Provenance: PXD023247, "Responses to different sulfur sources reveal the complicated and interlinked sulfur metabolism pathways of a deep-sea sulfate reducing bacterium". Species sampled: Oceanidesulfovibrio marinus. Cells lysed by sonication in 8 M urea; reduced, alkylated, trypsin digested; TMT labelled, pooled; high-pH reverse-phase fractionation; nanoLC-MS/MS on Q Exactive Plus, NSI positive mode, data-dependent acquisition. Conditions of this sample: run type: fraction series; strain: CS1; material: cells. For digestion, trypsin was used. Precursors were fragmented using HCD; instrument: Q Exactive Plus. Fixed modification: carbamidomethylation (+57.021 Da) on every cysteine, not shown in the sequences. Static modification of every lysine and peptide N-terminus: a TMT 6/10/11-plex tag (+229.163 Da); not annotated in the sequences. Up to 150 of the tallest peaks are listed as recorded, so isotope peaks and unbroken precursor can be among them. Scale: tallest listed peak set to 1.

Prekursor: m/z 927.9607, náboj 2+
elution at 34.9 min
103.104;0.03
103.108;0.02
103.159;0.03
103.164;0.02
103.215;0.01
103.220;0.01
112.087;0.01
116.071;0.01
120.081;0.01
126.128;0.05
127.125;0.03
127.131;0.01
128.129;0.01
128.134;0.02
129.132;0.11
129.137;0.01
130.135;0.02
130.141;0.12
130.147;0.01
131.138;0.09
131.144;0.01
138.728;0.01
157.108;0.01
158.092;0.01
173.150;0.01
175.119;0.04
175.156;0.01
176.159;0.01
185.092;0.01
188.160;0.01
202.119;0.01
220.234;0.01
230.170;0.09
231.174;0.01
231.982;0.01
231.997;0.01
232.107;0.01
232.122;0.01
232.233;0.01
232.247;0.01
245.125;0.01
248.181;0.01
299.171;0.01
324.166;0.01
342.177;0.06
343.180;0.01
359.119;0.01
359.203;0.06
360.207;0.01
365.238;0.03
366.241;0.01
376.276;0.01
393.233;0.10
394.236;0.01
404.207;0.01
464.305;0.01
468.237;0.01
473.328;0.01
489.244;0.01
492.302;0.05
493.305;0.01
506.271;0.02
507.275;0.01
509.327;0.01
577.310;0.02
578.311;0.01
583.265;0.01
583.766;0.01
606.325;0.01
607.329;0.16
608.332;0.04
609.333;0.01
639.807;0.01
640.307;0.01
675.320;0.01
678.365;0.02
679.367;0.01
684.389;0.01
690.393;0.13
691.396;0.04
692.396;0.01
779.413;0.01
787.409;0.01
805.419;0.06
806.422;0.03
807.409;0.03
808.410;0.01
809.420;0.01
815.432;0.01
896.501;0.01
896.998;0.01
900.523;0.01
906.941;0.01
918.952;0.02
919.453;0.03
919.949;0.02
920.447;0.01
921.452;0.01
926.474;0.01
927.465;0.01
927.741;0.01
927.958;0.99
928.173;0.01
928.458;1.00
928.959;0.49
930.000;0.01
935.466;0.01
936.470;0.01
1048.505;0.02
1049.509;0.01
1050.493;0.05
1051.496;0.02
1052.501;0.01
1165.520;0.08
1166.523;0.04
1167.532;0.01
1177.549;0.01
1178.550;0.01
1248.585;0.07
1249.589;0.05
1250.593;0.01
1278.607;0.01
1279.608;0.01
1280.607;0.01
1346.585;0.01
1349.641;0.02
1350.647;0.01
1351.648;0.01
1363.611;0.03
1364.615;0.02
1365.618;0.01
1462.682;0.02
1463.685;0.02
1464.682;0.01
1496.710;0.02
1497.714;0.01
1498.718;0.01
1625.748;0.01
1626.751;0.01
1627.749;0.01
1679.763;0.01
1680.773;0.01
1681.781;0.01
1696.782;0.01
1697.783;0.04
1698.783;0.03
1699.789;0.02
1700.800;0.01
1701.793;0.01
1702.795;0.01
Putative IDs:
1) YVDAEQDDIAFPSR, almost certain
Formula: C79[13C]4H124N19[15N]O28
Precursor error: +3.8 ppm
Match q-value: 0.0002
Precursor neutral mass: 1853.907 Da
Order not fixed by the main ion series: P12-S13
Assigned peaks: Imm-R-NH3 at 112.09, Imm-F at 120.08, reporter at 126.13, reporter at 127.13, reporter at 127.13, reporter at 128.13, reporter at 128.13, reporter at 129.13, reporter at 129.14, reporter at 130.14, reporter at 130.14, reporter at 130.15, reporter at 131.14, reporter at 131.14, y1-H2O at 157.11, y1-NH3 at 158.09, y1 at 175.12, internal-PS at 185.09, whole tag at 230.17, whole tag iso1 at 231.17, y2-NH3 at 245.13, y3-NH3 at 342.18, y3-NH3 iso1 at 343.18, internal-QDD at 359.12, y3 at 359.20, y3 iso1 at 360.21, a1 at 365.24, a1 iso1 at 366.24, b1 at 393.23, b1 iso1 at 394.24, a2 at 464.31, y4-NH3 at 489.24, b2 at 492.30, b2 iso1 at 493.31, y4 at 506.27, y4 iso1 at 507.28, y5 at 577.31, y5 iso1 at 578.31, b3 at 607.33, b3 iso1 at 608.33, b3 iso2 at 609.33, b4 at 678.37, b4 iso1 at 679.37, y6 at 690.39, y6 iso1 at 691.40, y6 iso2 at 692.40, a5 at 779.41, y7-H2O at 787.41, y7 at 805.42, y7 iso1 at 806.42, b5 at 807.41, b5 iso1 at 808.41, b5 iso2 at 809.42, precursor-H2O^2+ at 918.95, precursor-H2O^2+ iso1 at 919.45, precursor-H2O^2+ iso2 at 919.95, precursor-H2O^2+ iso3 at 920.45, precursor^2+ at 927.96, precursor^2+ iso1 at 928.46, precursor^2+ iso2 at 928.96, b6 at 935.47, b6 iso1 at 936.47, y9 at 1048.51, y9 iso1 at 1049.51, b7 at 1050.49, b7 iso1 at 1051.50, b7 iso2 at 1052.50, b8 at 1165.52, b8 iso1 at 1166.52, b8 iso2 at 1167.53, y10 at 1177.55, y10 iso1 at 1178.55, y11 at 1248.59, y11 iso1 at 1249.59, y11 iso2 at 1250.59, b9 at 1278.61, b9 iso1 at 1279.61, b9 iso2 at 1280.61, y12-NH3 at 1346.59, b10 at 1349.64, b10 iso1 at 1350.65, b10 iso2 at 1351.65, y12 at 1363.61, y12 iso1 at 1364.62, y12 iso2 at 1365.62, y13 at 1462.68, y13 iso1 at 1463.69, y13 iso2 at 1464.68, b11 at 1496.71, b11 iso1 at 1497.71, b11 iso2 at 1498.72